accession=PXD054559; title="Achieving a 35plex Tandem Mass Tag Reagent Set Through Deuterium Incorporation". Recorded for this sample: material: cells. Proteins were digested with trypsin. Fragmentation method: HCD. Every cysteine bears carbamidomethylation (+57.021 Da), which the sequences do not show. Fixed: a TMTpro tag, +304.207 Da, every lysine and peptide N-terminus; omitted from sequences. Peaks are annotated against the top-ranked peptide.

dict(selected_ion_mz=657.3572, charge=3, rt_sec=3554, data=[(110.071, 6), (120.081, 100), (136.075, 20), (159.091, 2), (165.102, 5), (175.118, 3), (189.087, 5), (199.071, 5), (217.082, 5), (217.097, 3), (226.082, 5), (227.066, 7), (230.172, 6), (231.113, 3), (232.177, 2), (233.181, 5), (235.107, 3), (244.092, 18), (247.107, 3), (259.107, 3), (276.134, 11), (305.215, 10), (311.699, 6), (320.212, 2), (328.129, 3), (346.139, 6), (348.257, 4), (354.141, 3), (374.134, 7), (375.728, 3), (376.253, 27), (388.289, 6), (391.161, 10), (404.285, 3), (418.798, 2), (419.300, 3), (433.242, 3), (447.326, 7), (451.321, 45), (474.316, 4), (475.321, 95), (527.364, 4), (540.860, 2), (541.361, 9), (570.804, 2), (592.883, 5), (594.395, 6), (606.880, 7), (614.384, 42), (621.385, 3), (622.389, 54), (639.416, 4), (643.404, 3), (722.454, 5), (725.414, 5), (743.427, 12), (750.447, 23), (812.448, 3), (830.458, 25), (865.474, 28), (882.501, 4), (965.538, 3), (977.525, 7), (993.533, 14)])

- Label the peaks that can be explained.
  120.081 imm F, 475.321 b2, 622.389 b3, 451.321 y1, 614.384 y2, 865.474 b5, 376.253 b1, 830.458 y4, 750.447 b4, 136.075 imm Y, 244.092 internal-QD, 993.533 b6, 743.427 y3, 276.134 internal-FQ, 305.215 cleaved tag, 391.161 internal-FQD, 977.525 y5, 447.326 a2, 594.395 a3, 725.414 y3-H2O, 189.087 internal-SE-CO, 722.454 a4, 199.071 internal-SE-H2O, 217.082 internal-SE, 348.257 a1, 217.097 internal-FS-H2O, 965.538 a6, 235.107 internal-FS, 812.448 y4-H2O

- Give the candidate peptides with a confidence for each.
  AVFQDQFSEYK (0.99)